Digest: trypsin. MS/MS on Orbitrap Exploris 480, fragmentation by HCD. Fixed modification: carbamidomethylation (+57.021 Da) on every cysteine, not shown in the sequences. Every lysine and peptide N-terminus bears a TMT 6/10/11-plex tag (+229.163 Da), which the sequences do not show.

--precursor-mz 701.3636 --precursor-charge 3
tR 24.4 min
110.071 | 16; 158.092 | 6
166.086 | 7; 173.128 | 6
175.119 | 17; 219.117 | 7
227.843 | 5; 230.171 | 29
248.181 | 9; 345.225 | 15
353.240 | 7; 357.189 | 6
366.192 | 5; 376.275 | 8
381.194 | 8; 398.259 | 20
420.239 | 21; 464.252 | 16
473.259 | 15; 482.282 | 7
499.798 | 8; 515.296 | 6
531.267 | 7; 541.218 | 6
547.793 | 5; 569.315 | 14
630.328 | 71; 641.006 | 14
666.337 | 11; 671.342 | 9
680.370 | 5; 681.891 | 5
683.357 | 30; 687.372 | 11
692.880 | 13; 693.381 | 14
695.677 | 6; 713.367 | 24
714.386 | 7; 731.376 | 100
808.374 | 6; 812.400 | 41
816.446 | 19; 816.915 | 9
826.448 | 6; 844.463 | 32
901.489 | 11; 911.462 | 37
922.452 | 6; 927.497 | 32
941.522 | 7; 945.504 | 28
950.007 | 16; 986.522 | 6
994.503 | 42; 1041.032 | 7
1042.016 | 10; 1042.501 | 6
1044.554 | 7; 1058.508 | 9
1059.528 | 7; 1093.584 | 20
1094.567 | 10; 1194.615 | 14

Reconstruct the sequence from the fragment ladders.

Precursor m/z 701.3636, charge 3+, neutral mass 2101.069 Da.

In the y series, reading runs from the C-terminus and begins at water plus a proton (19.018):
y1 175.119: +156.101 = R
y3 345.225: +170.106 = a gap consistent with A + V, or G + L/I
y4 482.282: +137.057 = H
y5 569.315: +87.033 = S
y6 683.357: +114.042 = N
y7 812.400: +129.043 = E
y8 911.462: +99.062 = V
y9 1058.508: +147.046 = M(+15.99)
MH+ minus the last y ion: 1043.57 = an unresolved gap

b series, N-terminal end first, starting from the mass of a proton (1.007):
b 515.296: +514.289 = a gap consistent with E + R, after taking off the terminal +229.16
b 630.328: +115.032 = D
b 731.376: +101.048 = T
b 844.463: +113.087 = L/I
b 945.504: +101.041 = T

Between the cleavages of b 945.504 and y 1058.508, by the precursor mass: 99.07 = V

Putting the steps together: [gap 514.289]DTLTVM(ox)VENSH[gap 170.106]R. This is not a full sequence. Mass does not tell L from I, so L stands for either.

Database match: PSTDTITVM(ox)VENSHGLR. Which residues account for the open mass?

Gap 514.289 -> (tmt)-PST (514.295)
Gap 170.106 -> GL (170.106)
The whole peptide comes to 2101.068 Da, against 2101.069 measured.

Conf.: firm, 99%
Interpreted peaks:
175.119 y1
345.225 y3
482.282 y4
569.315 y5
683.357 y6
812.400 y7
911.462 y8
1058.508 y9
515.296 b3
630.328 b4
731.376 b5
844.463 b6
945.504 b7
158.092 y1-NH3
666.337 y6-NH3
994.503 y9-CH4SO
1194.615 y11-CH4SO
713.367 b5-H2O
826.448 b6-H2O
927.497 b7-H2O
110.071 H immonium
230.171 whole tag